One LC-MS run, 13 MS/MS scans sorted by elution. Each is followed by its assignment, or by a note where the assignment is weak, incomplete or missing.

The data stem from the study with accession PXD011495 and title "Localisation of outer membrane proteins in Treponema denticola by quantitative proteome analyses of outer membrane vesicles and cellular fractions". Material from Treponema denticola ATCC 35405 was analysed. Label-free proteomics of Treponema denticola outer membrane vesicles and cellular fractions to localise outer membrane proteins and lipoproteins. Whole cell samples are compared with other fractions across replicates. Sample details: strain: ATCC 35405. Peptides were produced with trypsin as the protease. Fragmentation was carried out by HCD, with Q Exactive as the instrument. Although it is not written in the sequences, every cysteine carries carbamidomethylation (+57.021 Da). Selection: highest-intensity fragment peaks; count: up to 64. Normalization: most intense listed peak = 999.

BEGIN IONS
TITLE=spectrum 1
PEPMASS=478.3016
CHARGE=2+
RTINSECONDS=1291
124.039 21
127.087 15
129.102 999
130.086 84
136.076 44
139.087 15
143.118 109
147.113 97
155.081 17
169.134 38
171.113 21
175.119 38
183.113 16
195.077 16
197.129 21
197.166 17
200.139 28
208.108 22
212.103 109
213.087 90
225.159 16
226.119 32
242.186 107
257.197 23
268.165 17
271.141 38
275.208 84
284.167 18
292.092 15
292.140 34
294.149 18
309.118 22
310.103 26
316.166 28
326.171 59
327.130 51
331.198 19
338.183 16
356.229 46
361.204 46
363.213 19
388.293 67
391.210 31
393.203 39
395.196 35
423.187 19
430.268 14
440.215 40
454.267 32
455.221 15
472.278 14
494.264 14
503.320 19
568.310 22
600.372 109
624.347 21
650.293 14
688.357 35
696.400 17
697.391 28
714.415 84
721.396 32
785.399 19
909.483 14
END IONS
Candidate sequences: {"LKNPDIKK": "98%"}
Assignments:
y(1)-H2O	129.102
y(1)-NH3	130.086
y(1)	147.113
b(2)-NH3	225.159
b(2)	242.186
y(2)-H2O	257.197
y(2)	275.208
internal PDI	326.171
internal NPD	327.130
b(3)	356.229
y(3)	388.293
internal NPDI	440.215
internal PDIK	454.267
y(4)	503.320
b(5)	568.310
y(5)	600.372
y(6)-H2O	696.400
y(6)-NH3	697.391
y(6)	714.415

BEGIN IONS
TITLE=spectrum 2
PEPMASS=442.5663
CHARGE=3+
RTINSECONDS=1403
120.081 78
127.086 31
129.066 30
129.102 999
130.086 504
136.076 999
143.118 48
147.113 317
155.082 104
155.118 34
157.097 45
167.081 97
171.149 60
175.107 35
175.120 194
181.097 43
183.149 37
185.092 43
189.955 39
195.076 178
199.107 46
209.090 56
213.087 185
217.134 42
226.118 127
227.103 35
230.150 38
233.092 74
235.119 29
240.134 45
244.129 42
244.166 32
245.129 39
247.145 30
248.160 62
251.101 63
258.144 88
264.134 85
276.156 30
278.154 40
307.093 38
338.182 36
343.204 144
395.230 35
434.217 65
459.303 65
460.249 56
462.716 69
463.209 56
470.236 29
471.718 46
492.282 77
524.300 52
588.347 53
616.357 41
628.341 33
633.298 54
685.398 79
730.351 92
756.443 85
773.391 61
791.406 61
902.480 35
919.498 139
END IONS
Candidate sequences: {"YDKYNRPIEK": "90%"}
Assignments:
y(1)-H2O	129.102
y(1)-NH3	130.086
immonium Y	136.076
y(1)	147.113
a(2)	251.101
y(2)-H2O	258.144
y(2)	276.156
internal YNR	434.217
y(7)++	460.249
y(8)++	524.300
y(7)-NH3	902.480
y(7)	919.498

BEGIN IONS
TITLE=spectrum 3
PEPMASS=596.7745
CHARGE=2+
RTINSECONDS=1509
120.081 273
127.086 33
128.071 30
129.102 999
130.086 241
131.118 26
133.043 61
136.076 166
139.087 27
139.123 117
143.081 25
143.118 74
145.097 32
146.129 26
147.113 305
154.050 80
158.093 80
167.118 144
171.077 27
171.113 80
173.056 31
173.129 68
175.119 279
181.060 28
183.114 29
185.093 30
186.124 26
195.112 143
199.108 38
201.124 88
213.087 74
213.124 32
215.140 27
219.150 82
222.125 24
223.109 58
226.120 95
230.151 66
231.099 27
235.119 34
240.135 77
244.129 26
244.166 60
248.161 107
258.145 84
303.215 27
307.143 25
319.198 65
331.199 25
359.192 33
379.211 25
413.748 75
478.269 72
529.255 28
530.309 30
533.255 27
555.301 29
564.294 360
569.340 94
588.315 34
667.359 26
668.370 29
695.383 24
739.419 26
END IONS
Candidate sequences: none found

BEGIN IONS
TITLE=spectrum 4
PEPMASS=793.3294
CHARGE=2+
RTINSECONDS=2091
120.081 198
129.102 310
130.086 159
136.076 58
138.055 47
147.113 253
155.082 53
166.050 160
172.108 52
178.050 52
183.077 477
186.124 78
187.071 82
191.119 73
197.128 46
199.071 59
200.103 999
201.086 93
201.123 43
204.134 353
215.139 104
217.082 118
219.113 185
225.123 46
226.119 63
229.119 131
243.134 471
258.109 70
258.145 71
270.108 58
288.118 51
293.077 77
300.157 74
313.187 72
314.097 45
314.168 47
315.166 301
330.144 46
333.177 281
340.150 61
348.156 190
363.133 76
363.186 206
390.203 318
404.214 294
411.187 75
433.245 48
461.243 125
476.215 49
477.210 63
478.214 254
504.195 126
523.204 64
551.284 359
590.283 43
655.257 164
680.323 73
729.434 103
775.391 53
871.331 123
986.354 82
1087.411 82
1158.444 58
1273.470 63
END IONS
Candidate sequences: unknown

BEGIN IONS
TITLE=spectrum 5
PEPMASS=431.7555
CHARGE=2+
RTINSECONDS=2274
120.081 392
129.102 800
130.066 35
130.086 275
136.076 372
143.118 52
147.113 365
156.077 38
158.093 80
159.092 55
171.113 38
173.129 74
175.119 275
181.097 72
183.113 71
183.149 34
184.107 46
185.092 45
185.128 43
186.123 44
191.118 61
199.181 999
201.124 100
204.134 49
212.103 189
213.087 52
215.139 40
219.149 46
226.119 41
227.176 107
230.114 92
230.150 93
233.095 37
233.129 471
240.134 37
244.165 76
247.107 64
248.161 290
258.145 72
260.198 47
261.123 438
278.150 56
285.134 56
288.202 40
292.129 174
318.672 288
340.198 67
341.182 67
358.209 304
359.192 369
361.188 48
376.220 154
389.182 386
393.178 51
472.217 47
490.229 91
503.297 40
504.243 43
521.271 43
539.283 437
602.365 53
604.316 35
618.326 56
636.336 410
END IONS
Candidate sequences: {"LLPYQTK": "90%"}
Assignments:
y(1)-H2O	129.102
y(1)-NH3	130.086
immonium Y	136.076
y(1)	147.113
a(2)	199.181
internal QT-H2O	212.103
b(2)	227.176
internal QT	230.114
y(2)-H2O	230.150
internal PY-CO	233.129
y(2)	248.161
internal PY	261.123
internal YQ	292.129
y(5)++	318.672
y(3)-H2O	358.209
y(3)-NH3	359.192
y(3)	376.220
internal PYQ	389.182
internal YQT	393.178
internal PYQT	490.229
y(4)-H2O	521.271
y(4)	539.283
y(5)-H2O	618.326
y(5)	636.336

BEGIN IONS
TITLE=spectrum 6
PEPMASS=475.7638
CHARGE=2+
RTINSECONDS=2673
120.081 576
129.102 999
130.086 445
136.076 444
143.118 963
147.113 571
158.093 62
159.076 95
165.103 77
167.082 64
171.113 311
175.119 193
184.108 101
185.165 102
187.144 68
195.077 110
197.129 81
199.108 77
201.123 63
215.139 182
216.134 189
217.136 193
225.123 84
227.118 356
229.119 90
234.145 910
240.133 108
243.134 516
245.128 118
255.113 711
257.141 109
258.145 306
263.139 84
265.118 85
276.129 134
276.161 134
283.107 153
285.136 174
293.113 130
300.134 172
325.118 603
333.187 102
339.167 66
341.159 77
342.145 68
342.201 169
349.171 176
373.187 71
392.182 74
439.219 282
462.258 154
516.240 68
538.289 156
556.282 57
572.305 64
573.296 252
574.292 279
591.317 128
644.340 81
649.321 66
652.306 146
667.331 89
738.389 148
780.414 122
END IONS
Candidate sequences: {"AVLEVYEK": "98%"}
Assignments:
y(1)-H2O	129.102
y(1)-NH3	130.086
immonium Y	136.076
a(2)	143.118
y(1)	147.113
b(2)	171.113
y(2)-H2O	258.145
internal VLE	342.201
internal EVY	392.182
y(3)	439.219
y(4)	538.289
y(5)-H2O	649.321
y(5)	667.331
y(6)	780.414

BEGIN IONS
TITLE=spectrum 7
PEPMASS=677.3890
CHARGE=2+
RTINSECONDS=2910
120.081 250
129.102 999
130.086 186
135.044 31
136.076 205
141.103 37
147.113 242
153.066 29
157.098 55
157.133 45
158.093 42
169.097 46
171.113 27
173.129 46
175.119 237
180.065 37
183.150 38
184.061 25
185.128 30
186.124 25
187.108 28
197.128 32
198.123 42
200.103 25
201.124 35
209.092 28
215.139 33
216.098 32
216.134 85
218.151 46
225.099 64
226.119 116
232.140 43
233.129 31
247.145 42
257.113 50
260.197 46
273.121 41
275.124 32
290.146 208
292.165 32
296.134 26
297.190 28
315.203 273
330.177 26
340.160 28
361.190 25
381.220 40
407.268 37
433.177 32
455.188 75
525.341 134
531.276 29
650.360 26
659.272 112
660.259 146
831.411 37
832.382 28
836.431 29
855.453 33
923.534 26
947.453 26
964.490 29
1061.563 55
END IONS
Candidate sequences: {"SKNTGVEIPLPAK": "60%"}
Assignments:
y(1)-H2O	129.102
y(1)-NH3	130.086
y(1)	147.113
b(2)-H2O	198.123
y(2)-NH3	201.124
b(2)	216.134
y(2)	218.151
internal NTG	273.121
y(3)-H2O	297.190
y(3)	315.203
b(3)	330.177
y(5)	525.341

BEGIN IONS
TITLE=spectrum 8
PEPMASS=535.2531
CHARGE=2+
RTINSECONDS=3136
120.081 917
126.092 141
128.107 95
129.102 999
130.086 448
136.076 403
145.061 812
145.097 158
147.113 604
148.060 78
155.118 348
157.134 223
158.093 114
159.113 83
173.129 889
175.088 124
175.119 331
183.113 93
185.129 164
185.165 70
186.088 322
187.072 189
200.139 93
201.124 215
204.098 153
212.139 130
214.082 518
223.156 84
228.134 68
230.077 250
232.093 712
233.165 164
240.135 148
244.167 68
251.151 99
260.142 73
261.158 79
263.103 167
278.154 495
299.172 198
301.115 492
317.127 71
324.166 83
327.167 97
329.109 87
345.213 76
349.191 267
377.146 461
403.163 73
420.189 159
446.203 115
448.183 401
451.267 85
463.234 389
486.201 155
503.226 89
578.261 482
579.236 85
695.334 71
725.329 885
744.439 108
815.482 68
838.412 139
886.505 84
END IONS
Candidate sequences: unknown

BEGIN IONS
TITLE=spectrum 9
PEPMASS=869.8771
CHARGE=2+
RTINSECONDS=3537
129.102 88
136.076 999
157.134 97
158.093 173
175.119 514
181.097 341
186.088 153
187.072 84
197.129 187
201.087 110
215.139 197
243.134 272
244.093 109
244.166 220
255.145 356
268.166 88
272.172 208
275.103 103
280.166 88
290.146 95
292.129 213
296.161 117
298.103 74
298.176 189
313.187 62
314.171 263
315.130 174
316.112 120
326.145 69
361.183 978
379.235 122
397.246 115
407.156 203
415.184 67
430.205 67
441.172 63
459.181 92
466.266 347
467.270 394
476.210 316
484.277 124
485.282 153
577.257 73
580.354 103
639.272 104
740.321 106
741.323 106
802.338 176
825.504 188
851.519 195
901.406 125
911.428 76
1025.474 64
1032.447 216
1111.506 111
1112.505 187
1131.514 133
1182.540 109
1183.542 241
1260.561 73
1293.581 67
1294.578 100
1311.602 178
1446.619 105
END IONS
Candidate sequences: unknown

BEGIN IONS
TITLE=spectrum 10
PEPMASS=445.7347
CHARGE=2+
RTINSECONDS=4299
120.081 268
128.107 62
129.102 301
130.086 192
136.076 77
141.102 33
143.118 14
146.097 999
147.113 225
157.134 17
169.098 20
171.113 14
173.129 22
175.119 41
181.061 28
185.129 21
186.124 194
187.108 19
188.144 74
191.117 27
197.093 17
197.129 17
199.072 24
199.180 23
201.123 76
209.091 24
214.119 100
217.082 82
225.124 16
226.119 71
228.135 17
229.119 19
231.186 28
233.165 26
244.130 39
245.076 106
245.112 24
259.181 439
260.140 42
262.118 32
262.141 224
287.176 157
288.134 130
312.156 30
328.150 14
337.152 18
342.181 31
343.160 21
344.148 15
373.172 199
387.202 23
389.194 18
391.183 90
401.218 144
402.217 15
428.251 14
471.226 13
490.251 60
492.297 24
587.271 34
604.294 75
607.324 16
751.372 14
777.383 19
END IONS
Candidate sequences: no confident match

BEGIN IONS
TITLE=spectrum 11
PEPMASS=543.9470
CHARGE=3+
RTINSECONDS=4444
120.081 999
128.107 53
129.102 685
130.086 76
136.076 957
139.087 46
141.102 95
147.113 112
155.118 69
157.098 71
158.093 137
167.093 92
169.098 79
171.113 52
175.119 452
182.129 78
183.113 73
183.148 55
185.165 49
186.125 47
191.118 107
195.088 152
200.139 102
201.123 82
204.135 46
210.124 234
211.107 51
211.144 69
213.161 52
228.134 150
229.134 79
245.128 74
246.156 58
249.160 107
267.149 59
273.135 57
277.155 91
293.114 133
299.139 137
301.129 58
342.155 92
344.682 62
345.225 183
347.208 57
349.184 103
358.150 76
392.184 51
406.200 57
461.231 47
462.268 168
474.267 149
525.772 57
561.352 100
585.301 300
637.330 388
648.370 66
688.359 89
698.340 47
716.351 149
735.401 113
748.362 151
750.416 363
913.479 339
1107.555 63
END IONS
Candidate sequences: {"ERALDYFSSVISSR": "95%"}
Assignments:
immonium F	120.081
immonium Y	136.076
y(1)-NH3	158.093
y(1)	175.119
internal IS-H2O	183.113
internal VI-CO	185.165
internal IS	201.123
internal VI	213.161
y(2)-NH3	245.128
y(3)	349.184
internal LDY	392.184
y(4)	462.268
b(5)	585.301
y(11)++	637.330
y(6)	648.370
y(7)	735.401
b(6)	748.362

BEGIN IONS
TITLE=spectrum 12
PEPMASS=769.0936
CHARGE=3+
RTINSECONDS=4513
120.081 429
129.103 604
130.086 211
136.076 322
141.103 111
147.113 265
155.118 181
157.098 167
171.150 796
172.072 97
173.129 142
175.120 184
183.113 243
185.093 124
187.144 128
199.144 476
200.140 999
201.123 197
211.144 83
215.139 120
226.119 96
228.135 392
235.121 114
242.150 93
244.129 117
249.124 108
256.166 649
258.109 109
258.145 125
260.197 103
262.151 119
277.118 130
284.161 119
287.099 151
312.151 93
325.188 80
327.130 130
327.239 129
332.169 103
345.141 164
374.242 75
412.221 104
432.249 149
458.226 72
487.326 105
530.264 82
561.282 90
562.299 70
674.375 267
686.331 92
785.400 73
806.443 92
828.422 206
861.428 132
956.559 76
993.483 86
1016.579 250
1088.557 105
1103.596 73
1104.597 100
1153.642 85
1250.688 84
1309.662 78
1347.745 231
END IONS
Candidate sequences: {"VVGVSSSTIQPPHPIFGDINIK": "99%"}
Assignments:
immonium F	120.081
y(1)-H2O	129.103
y(1)-NH3	130.086
y(1)	147.113
a(2)	171.150
b(2)	199.144
internal GVS-H2O	226.119
internal GVS	244.129
b(3)	256.166
y(2)	260.197
internal PPH	332.169
y(3)	374.242
y(4)	487.326
internal PIFGD	530.264
y(12)++	674.375
y(7)	806.443
y(9)	1016.579
y(21)++	1103.596
y(10)	1153.642
y(11)	1250.688
y(12)	1347.745

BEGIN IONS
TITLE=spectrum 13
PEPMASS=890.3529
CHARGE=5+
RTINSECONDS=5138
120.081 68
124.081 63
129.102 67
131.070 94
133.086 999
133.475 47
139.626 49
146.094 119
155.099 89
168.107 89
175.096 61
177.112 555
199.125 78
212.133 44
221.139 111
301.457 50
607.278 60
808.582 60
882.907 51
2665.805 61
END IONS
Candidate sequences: unidentified